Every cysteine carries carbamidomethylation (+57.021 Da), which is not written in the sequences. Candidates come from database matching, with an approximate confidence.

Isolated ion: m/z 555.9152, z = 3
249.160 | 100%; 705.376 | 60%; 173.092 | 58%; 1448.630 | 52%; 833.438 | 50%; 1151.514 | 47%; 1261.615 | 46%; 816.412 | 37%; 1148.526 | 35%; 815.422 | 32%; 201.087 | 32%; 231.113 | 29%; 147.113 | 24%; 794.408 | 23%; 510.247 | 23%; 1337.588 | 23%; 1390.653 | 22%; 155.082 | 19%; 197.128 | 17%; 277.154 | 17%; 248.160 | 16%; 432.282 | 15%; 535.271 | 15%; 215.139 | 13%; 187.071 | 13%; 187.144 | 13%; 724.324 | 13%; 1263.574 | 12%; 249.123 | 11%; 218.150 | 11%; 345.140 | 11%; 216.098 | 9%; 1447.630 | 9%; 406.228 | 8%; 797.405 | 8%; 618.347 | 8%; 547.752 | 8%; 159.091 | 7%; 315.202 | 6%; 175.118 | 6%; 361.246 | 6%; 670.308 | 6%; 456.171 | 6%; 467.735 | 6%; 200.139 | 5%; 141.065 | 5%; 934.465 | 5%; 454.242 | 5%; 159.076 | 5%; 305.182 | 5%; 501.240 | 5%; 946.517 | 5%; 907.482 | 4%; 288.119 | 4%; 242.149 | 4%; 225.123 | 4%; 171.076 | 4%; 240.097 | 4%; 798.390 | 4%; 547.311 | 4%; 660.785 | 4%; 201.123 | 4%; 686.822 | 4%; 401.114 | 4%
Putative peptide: AEQWGCHYVETSAK - very high
Modifications: only the fixed ones
Monoisotopic mass: 1664.7253 Da
Bonds covered: 11 of 13
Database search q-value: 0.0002
Organism: Caenorhabditis elegans
Residues the ladder does not order: A1-E2, Y8-V9
Matched peaks: 147.113 (y1 +K); 218.150 (y2 +A); 305.182 (y3 +S); 406.228 (y4 +T); 535.271 (y5 +E); 797.405 (y7 +YV); 934.465 (y8 +H); 467.735 (y8++); 547.752 (y9++ +C); 1151.514 (y10 +G); 1337.588 (y11 +W); 201.087 (b2 +AE); 200.139 (y2-H2O); 201.123 (y2-NH3); 660.785 (y11-NH3++); 1447.630 (y12-H2O); 1448.630 (y12-NH3); 724.324 (y12-H2O++); 173.092 (a2); 159.091 (imm(W))

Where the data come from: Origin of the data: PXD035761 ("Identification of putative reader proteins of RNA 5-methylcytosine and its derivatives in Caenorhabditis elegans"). Species of origin: Caenorhabditis elegans. Sample details: material: whole worm lysate, RNA bait pulldown; time: gravid adult; medium: NGM plates with E. coli HB101. Digestion protease: trypsin. These spectra were measured on Q Exactive. Fragment peaks have been charge-reduced to 1+ wherever their charge could be determined.